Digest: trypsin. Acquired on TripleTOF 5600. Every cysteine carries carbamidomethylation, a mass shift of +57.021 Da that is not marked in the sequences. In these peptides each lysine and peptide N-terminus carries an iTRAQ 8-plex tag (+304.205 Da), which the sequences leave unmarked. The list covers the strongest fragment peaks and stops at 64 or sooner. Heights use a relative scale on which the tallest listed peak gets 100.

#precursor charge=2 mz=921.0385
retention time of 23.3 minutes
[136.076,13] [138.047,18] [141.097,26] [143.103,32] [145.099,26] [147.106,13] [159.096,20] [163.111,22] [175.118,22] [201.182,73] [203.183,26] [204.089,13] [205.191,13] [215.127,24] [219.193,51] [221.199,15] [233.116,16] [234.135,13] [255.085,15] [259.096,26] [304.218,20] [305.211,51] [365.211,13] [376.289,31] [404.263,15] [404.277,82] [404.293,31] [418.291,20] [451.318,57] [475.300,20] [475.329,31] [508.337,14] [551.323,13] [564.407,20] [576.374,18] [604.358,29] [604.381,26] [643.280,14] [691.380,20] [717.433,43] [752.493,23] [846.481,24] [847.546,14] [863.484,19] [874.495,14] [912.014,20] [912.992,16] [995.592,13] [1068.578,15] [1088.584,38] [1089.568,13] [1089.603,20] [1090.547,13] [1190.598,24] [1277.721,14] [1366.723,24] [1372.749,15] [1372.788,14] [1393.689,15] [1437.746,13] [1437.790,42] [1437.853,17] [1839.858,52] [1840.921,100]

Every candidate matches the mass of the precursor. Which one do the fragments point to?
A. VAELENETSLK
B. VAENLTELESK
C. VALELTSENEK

A fits best. Matched b and y fragment ions: 11 for A, 5 for B and 5 for C.

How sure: near certain, 99%
Peak identities: 404.277 (b1+), 451.318 (y1+), 305.211 (cleaved tag), 717.433 (b4+), 1437.790 (y10+), 376.289 (a1+), 604.358 (b3+), 846.481 (b5+), 1366.723 (y9+), 1190.598 (b8+), 752.493 (y4+), 564.407 (y2+), 912.014 (precursor-H2O++), 576.374 (a3+), 1372.749 (b10-H2O+), 1089.568 (b7+)